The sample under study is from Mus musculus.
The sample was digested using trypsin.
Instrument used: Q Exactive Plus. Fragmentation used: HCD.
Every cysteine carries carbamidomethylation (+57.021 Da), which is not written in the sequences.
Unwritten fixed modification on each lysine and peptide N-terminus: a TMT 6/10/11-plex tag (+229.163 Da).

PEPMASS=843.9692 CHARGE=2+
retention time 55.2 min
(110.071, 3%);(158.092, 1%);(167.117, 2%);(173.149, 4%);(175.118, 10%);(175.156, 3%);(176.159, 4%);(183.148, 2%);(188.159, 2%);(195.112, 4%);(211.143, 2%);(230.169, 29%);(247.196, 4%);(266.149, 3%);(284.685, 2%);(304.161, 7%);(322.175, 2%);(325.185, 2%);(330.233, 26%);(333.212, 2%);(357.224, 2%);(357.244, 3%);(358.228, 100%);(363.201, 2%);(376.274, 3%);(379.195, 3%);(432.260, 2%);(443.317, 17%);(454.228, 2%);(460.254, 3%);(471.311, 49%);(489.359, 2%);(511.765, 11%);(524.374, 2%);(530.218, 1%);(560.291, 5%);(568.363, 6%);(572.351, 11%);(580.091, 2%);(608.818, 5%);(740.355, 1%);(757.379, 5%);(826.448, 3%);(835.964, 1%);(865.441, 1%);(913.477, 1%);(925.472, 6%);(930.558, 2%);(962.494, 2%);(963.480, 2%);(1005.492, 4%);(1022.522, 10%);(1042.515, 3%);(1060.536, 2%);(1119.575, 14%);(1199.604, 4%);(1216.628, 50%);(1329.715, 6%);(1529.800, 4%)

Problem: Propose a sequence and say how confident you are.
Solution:
1. QLPPPPAPINEER	firm, 99%

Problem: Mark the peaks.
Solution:
175.118	y1
304.161	y2
757.379	y6
379.195	y6 2+
925.472	y8
1022.522	y9
511.765	y9 2+
1119.575	y10
560.291	y10 2+
1216.628	y11
608.818	y11 2+
1329.715	y12
358.228	b1
471.311	b2
568.363	b3
930.558	b7
158.092	y1-NH3
530.218	y4-NH3
740.355	y6-NH3
1005.492	y9-NH3
1199.604	y11-NH3
330.233	a1
443.317	a2
167.117	internal PP-CO
183.148	internal LP-CO
195.112	internal PP
211.143	internal LP
266.149	internal PPA
325.185	internal PIN
363.201	internal PPPA
454.228	internal PINE
460.254	internal PPPPA
230.169	whole tag

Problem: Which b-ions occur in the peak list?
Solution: b1, b2, b3 and b7.